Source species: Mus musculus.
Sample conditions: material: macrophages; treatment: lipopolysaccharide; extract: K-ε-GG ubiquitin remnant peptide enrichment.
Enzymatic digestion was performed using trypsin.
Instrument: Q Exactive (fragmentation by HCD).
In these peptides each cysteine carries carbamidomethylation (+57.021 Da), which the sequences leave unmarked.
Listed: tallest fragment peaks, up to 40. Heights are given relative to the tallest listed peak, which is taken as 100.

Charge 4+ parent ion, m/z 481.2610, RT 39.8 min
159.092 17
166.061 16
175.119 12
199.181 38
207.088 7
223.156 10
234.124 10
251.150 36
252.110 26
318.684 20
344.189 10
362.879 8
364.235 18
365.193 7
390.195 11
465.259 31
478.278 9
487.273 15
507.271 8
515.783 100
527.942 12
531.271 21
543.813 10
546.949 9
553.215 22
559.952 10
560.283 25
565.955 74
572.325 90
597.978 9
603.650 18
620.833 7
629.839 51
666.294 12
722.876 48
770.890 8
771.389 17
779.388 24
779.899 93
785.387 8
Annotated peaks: 175.119 is y1 +R; 531.271 is y4 +PVC; 344.189 is y5^2+ +R; 465.259 is y6^2+ +K[GG]; 515.783 is y7^2+ +T; 572.325 is y8^2+ +L; 629.839 is y9^2+ +D; 722.876 is y10^2+ +W; 779.899 is y11^2+ +N; 565.955 is y12^3+ +H; 603.650 is y13^3+ +I; 364.235 is b3 +IIH; 478.278 is b4 +N; 779.388 is b6 +WD; 390.195 is b6^2+; 507.271 is y7-17^2+; 620.833 is y9-18^2+; 770.890 is y11-18^2+; 771.389 is y11-17^2+; 199.181 is a2; 223.156 is internal IH-28; 251.150 is internal IH; 252.110 is internal HN; 365.193 is internal IHN; 553.215 is internal HNWD; 159.092 is W immonium
Putative peptide: IIHNWDLTK[GG]RPVCR (prob. 99%)
Modified residues: a diglycine remnant of ubiquitin on K9
Mass error: +2.3 ppm
Bonds covered: 11 of 13
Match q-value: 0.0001
Protein match: Pleckstrin homology domain-containing family M member 1 (Plekhm1, Q7TSI1)
Position in protein: 889-902